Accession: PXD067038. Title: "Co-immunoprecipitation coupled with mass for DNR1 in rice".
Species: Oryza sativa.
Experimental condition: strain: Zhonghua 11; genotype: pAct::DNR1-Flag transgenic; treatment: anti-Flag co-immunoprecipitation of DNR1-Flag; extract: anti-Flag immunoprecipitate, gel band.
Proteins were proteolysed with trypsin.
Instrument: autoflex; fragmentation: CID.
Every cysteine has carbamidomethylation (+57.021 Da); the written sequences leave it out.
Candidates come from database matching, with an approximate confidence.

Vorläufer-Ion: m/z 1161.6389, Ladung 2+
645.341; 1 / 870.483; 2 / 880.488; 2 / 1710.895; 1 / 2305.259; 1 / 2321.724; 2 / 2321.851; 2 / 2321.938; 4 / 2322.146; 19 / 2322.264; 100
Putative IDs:
- LVSVVNPGNPSGAFIPKPMLER (confidence 60%)
- something else (confidence 40%)
Precursor neutral mass: 2321.263 Da
Annotated peaks: 645.341 [y5]; 870.483 [y7]; 880.488 [b9]; 1710.895 [y16]; 2322.264 [prec]